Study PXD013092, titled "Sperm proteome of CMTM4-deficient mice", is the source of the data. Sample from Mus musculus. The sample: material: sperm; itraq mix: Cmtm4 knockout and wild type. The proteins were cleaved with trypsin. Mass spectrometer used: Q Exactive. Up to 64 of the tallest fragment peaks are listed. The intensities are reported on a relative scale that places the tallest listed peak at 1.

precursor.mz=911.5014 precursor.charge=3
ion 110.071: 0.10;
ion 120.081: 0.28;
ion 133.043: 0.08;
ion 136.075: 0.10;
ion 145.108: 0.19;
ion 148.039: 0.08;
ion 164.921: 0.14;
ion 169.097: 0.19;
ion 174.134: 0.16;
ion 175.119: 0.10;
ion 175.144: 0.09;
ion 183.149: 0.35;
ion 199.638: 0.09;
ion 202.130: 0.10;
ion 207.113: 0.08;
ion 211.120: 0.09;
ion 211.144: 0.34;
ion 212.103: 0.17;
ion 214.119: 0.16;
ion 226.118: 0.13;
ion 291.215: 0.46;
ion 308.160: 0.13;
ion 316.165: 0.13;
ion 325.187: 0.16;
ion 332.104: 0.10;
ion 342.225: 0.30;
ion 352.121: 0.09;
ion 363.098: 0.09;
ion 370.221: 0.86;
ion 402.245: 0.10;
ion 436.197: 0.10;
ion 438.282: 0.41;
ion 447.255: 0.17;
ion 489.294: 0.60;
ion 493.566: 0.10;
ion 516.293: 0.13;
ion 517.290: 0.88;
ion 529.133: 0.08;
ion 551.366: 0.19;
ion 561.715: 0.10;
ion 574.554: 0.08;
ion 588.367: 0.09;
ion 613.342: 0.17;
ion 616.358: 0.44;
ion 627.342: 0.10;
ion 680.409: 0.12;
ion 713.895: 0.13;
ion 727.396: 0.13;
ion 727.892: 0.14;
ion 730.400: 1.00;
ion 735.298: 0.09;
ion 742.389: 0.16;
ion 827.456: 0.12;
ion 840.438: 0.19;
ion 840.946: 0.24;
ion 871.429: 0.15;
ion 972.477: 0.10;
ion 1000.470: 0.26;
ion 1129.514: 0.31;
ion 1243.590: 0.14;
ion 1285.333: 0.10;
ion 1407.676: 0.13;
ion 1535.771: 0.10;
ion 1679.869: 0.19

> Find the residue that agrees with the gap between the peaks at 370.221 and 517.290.
They sit 147.069 apart, and that matches phenylalanine (F) (residue mass 147.068).

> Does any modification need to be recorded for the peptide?
Yes, the peptide bears an iTRAQ 4-plex tag on the N-terminus, an iTRAQ 4-plex tag on K13 and an iTRAQ 4-plex tag on K20.

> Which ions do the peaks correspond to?
291.215 → y1
438.282 → y2
551.366 → y3
680.409 → y4
727.396 → y9++
1679.869 → y11
840.438 → y11++
202.130 → b1
370.221 → b3
517.290 → b4
616.358 → b5
730.400 → b6
827.456 → b7
174.134 → a1
342.225 → a3
489.294 → a4
169.097 → int. PA
183.149 → int. PL-CO
211.144 → int. PL
212.103 → int. NP
214.119 → int. VN
316.165 → int. PAF
325.187 → int. NPL
402.245 → int. K(itraq4)E
516.293 → int. ENK(itraq4)
613.342 → int. PENK(itraq4)
742.389 → int. PENK(itraq4)E
871.429 → int. PENK(itraq4)EE
120.081 → immonium F
145.108 → whole tag
727.892 → y9++ isotope
840.946 → y11++ isotope

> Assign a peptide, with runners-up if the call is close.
{"(itraq4)-GPAFVNPLIPENK(itraq4)EEEELFK(itraq4)": "99%"}

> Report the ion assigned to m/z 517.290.
What appears at m/z 517.290 is b4, namely the first 4 residues (GPAF), charge 1+.

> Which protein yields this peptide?
Acyl-coenzyme A thioesterase 9, mitochondrial (Acot9, Q9R0X4), residues 212 to 231.